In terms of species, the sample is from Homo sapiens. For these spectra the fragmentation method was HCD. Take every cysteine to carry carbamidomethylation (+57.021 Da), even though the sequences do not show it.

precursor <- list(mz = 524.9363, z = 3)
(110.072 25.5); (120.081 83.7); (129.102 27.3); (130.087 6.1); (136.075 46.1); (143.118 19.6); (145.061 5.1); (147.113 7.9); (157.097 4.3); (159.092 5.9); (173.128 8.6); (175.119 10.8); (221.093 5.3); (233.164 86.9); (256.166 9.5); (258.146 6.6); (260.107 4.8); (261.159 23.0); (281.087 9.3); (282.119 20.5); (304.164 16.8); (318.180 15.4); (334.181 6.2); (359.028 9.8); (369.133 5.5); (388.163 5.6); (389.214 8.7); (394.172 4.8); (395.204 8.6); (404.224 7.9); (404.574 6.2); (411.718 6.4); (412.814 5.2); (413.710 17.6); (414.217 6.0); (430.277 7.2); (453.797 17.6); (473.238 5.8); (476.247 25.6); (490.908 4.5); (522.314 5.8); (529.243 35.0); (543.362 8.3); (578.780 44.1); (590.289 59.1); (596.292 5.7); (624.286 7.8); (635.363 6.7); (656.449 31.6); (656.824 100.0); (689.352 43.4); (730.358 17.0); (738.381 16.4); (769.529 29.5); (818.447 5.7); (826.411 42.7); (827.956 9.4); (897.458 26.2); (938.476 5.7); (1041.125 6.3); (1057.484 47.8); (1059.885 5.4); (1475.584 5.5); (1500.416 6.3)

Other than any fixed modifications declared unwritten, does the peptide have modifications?
None.

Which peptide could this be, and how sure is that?
LFGVVCAHVGETQR, 0.99

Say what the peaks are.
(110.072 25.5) immonium H; (120.081 83.7) immonium F; (129.102 27.3) int(GV-CO); (130.087 6.1) n/a; (136.075 46.1) n/a; (143.118 19.6) n/a; (145.061 5.1) n/a; (147.113 7.9) n/a; (157.097 4.3) int(GV); (159.092 5.9) n/a; (173.128 8.6) n/a; (175.119 10.8) y1; (221.093 5.3) n/a; (233.164 86.9) a2; (256.166 9.5) int(GVV); (258.146 6.6) n/a; (260.107 4.8) int(VC); (261.159 23.0) b2; (281.087 9.3) n/a; (282.119 20.5) n/a; (304.164 16.8) int(FGV); (318.180 15.4) b3; (334.181 6.2) n/a; (359.028 9.8) n/a; (369.133 5.5) int(CAH); (388.163 5.6) n/a; (389.214 8.7) n/a; (394.172 4.8) n/a; (395.204 8.6) n/a; (404.224 7.9) y3; (404.574 6.2) n/a; (411.718 6.4) n/a; (412.814 5.2) n/a; (413.710 17.6) y7²⁺; (414.217 6.0) n/a; (430.277 7.2) n/a; (453.797 17.6) n/a; (473.238 5.8) n/a; (476.247 25.6) n/a; (490.908 4.5) n/a; (522.314 5.8) n/a; (529.243 35.0) y9²⁺; (543.362 8.3) n/a; (578.780 44.1) y10²⁺; (590.289 59.1) y5; (596.292 5.7) n/a; (624.286 7.8) n/a; (635.363 6.7) n/a; (656.449 31.6) n/a; (656.824 100.0) y12²⁺; (689.352 43.4) y6; (730.358 17.0) y13²⁺; (738.381 16.4) n/a; (769.529 29.5) n/a; (818.447 5.7) n/a; (826.411 42.7) y7; (827.956 9.4) n/a; (897.458 26.2) y8; (938.476 5.7) n/a; (1041.125 6.3) n/a; (1057.484 47.8) y9; (1059.885 5.4) n/a; (1475.584 5.5) n/a; (1500.416 6.3) n/a

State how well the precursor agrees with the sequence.
theoretical_mz=524.9366; error=-0.5 ppm.